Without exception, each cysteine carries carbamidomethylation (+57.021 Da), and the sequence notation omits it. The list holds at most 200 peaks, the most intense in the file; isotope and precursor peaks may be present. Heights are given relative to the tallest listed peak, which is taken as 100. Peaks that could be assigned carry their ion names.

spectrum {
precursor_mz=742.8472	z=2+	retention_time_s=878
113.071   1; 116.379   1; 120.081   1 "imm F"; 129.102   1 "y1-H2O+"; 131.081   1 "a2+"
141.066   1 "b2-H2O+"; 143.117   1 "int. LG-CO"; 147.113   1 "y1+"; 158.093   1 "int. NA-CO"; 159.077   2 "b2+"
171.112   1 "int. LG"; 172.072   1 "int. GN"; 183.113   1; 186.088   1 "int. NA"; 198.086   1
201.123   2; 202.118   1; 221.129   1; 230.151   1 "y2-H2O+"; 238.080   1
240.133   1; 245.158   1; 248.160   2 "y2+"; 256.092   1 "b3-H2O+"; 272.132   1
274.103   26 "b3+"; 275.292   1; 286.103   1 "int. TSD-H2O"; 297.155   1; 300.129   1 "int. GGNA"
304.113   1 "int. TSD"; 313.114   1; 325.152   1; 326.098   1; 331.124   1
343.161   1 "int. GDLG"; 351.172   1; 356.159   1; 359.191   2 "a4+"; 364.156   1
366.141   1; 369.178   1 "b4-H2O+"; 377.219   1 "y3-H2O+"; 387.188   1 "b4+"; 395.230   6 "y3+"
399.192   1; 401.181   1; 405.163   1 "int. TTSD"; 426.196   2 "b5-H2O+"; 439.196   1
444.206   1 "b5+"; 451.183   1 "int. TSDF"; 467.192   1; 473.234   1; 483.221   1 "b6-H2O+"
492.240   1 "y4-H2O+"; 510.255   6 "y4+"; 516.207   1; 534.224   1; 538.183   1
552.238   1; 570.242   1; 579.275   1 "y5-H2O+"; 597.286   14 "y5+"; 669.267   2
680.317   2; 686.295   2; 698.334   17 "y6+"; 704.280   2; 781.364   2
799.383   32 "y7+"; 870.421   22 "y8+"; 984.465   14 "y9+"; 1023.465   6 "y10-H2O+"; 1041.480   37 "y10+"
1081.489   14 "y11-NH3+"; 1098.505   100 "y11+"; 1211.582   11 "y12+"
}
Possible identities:
1. TGDLGGNATTSDFTK | 0.99
PTMs: none
Elemental formula: C61H97N17O26
Calculated mass: 1483.6791 Da
Error: +0.5 ppm
Precursor neutral mass: 1483.680 Da

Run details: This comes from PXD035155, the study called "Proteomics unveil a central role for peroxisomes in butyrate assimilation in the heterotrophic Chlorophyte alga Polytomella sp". Material from Polytomella sp. SAG 198.80 was analysed. The sample: strain: SAG 198.80; material: cells; medium: HBP medium with butyrate (1 gC/L); time: exponential growth phase. For digestion, trypsin was used. Source instrument: Q Exactive HF.